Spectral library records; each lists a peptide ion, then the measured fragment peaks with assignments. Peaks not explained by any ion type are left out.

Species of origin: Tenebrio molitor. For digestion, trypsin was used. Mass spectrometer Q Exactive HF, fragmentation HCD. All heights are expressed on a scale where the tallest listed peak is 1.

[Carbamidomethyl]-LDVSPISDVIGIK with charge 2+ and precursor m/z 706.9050
productMz=129.102 | RelativeIntensity=0.19 | label=y1-H2O
productMz=143.118 | RelativeIntensity=1.00 | label=a1
productMz=147.113 | RelativeIntensity=0.10 | label=y1
productMz=183.150 | RelativeIntensity=0.09 | label=internal PI-CO
productMz=201.123 | RelativeIntensity=0.06 | label=internal IS
productMz=211.143 | RelativeIntensity=0.06 | label=internal PI
productMz=242.186 | RelativeIntensity=0.18 | label=y2-H2O
productMz=258.147 | RelativeIntensity=0.14 | label=a2
productMz=286.139 | RelativeIntensity=0.72 | label=b2
productMz=317.219 | RelativeIntensity=0.07 | label=y3
productMz=385.209 | RelativeIntensity=0.13 | label=b3
productMz=413.203 | RelativeIntensity=0.06 | label=internal PISD
productMz=430.303 | RelativeIntensity=0.08 | label=y4
productMz=731.425 | RelativeIntensity=0.12 | label=y7
productMz=941.568 | RelativeIntensity=0.31 | label=y9
productMz=1028.602 | RelativeIntensity=0.24 | label=y10
productMz=1127.671 | RelativeIntensity=0.14 | label=y11
productMz=1242.700 | RelativeIntensity=0.08 | label=y12
Assignment confidence: strong, 85%

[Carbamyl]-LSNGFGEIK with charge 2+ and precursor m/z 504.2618
productMz=120.081 | RelativeIntensity=0.41 | label=F immonium
productMz=129.102 | RelativeIntensity=1.00 | label=a1
productMz=130.086 | RelativeIntensity=0.15 | label=y1-NH3
productMz=144.077 | RelativeIntensity=0.10 | label=internal NG-CO
productMz=147.113 | RelativeIntensity=0.27 | label=y1
productMz=157.097 | RelativeIntensity=0.34 | label=b1
productMz=172.072 | RelativeIntensity=0.25 | label=internal NG
productMz=187.071 | RelativeIntensity=0.06 | label=internal GE
productMz=260.197 | RelativeIntensity=0.20 | label=y2
productMz=371.227 | RelativeIntensity=0.10 | label=y3-H2O
productMz=446.262 | RelativeIntensity=0.21 | label=y4
productMz=593.328 | RelativeIntensity=0.09 | label=y5
productMz=650.351 | RelativeIntensity=0.21 | label=y6
productMz=747.372 | RelativeIntensity=0.07 | label=y7-NH3
productMz=764.397 | RelativeIntensity=0.21 | label=y7
productMz=834.400 | RelativeIntensity=0.13 | label=y8-NH3
productMz=851.425 | RelativeIntensity=0.41 | label=y8
productMz=861.415 | RelativeIntensity=0.06 | label=b8
Assignment confidence: strong, 85%